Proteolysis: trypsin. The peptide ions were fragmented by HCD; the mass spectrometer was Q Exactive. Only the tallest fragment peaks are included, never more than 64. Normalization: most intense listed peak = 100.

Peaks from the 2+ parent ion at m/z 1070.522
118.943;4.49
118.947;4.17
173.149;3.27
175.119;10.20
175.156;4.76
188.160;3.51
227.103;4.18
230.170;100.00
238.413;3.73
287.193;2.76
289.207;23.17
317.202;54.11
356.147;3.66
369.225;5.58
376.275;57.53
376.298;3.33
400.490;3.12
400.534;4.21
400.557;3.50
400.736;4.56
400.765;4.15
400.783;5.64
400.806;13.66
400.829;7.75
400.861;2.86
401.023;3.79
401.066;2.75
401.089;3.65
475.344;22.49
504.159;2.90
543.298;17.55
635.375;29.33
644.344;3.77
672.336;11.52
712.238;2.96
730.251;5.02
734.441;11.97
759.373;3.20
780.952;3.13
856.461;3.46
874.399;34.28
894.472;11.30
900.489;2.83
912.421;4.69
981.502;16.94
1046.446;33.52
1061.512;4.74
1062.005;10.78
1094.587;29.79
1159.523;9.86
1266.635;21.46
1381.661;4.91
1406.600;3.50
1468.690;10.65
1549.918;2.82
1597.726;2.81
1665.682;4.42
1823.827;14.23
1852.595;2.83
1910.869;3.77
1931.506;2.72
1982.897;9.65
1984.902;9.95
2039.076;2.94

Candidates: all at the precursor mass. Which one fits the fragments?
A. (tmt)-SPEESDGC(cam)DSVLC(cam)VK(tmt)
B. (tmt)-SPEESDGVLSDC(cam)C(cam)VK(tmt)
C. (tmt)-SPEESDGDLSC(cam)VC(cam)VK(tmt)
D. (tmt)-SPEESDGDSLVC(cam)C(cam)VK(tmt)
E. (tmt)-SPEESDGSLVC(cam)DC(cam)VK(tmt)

(tmt)-SPEESDGDLSC(cam)VC(cam)VK(tmt), listed as C. How many b and y ions does each candidate match? 15 for A, 15 for B, 22 for C, 18 for D and 15 for E.

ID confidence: 0.99
Peak annotations:
int(PE): 227.103
tag ion: 230.170
a1: 289.207
b1: 317.202
int(PEE): 356.147
y1: 376.275
y2: 475.344
b3: 543.298
y3: 635.375
a4: 644.344
b4: 672.336
y4: 734.441
b5: 759.373
b6: 874.399
y5: 894.472
y14(2+): 912.421
y6: 981.502
b8: 1046.446
prec-H2O(2+): 1061.512
prec-NH3(2+): 1062.005
y7: 1094.587
b9: 1159.523
y9: 1266.635
y10: 1381.661
b11: 1406.600
y11: 1468.690
y12: 1597.726
b13: 1665.682
y14: 1823.827